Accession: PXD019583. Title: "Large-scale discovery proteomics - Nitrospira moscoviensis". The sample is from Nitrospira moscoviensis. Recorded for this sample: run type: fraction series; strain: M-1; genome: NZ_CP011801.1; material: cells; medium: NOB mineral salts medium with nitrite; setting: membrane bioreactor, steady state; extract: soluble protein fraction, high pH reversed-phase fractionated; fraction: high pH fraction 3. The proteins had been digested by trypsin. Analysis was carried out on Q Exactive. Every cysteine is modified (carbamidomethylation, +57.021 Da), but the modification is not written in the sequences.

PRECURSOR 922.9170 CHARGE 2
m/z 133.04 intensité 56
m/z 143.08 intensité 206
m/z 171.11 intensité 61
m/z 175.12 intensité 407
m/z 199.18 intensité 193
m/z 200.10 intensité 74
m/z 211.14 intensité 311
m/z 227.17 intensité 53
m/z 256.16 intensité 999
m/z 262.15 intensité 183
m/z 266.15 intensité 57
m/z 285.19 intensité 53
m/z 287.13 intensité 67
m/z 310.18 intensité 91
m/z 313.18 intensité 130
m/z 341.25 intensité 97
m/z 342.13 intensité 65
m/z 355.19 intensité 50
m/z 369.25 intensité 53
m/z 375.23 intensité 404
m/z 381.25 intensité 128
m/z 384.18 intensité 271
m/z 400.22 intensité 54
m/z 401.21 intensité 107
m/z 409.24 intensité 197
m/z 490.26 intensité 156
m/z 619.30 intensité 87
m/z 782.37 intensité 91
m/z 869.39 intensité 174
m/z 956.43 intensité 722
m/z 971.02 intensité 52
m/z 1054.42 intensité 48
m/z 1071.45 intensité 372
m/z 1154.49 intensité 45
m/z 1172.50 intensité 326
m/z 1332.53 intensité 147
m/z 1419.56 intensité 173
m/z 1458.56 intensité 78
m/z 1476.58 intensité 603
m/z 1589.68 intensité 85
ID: AALIGSCTN[Deamidated]SSYEDISR - very strong
Mods: deamidation on N9
Chemical formula: C75H121N21O31S
Mass error: -3.4 ppm
Cleavages seen: 15 of 16
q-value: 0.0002
Source protein: Aconitate hydratase A (acnA, A0A0K2G845)
Protein's organism: Nitrospira moscoviensis
Observed mass: 1843.819 Da
Order not fixed by the main ion series: none
Assignments:
m/z 256.16: b3
m/z 956.43: y8
m/z 1476.58: y13
m/z 175.12: y1
m/z 375.23: y3
m/z 1071.45: y9
m/z 1172.50: y10
m/z 143.08: b2
m/z 199.18: internal-LI-CO
m/z 262.15: y2
m/z 869.39: y7
m/z 1419.56: y12
m/z 490.26: y4
m/z 1332.53: y11
m/z 341.25: a4
m/z 782.37: y6
m/z 619.30: y5
m/z 1589.68: y14
m/z 1458.56: y13-H2O
m/z 171.11: internal-IG
m/z 133.04: C(cam) immonium
m/z 227.17: internal-LI
m/z 369.25: b4
m/z 1054.42: y9-NH3
m/z 1154.49: y10-H2O